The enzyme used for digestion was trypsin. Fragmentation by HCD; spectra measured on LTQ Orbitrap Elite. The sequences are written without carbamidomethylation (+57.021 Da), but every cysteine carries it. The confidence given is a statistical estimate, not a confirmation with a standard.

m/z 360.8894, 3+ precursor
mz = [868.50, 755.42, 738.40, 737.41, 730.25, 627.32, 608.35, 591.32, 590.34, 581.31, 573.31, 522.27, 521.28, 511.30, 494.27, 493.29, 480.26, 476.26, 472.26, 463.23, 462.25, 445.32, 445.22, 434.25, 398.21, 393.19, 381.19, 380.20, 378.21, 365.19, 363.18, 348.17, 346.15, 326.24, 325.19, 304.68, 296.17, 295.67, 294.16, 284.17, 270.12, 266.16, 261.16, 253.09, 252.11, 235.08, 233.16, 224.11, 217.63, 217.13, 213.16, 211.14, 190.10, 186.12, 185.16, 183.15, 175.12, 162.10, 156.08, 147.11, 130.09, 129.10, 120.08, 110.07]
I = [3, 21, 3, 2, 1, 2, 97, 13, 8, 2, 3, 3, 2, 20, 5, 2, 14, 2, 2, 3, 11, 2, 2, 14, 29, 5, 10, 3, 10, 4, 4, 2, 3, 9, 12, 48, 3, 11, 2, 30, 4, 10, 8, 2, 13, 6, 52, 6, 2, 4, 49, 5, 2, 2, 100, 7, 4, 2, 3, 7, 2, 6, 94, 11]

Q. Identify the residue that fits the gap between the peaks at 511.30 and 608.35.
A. Subtraction gives 97.05, which matches the residue mass of proline (P) (97.05).

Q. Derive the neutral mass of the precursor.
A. Using (m/z − 1.00728) × 3, the mass is 1079.646 Da.

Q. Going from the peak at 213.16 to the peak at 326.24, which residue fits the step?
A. Gap: 113.08 | Match: leucine or isoleucine (L/I) | Residue mass: 113.08

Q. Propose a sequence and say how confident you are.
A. LVLFPLNHK [99%]

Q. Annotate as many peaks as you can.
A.
mz,ion
147.11,y1
284.17,y2
398.21,y3
511.30,y4
608.35,y5
304.68,y5²⁺
755.42,y6
378.21,y6²⁺
868.50,y7
213.16,b2
326.24,b3
129.10,y1-H2O
130.09,y1-NH3
266.16,y2-H2O
380.20,y3-H2O
381.19,y3-NH3
493.29,y4-H2O
494.27,y4-NH3
591.32,y5-NH3
738.40,y6-NH3
185.16,a2
183.15,int(PL-CO)
211.14,int(PL)
224.11,int(NH-CO)
233.16,int(LF-CO)
252.11,int(NH)
261.16,int(LF)
325.19,int(PLN)
365.19,int(LNH)
462.25,int(PLNH)
472.26,int(FPLN)
110.07,imm H
120.08,imm F

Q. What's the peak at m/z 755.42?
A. What appears at m/z 755.42 is y6, namely the last 6 residues (FPLNHK), charge 1+.

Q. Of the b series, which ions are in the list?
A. b2 and b3.

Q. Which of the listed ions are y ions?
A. y1, y2, y3, y4, y5, y6 and y7.

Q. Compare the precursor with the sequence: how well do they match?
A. Taking 360.8903 as the calculated m/z, the error equals -2.6 ppm.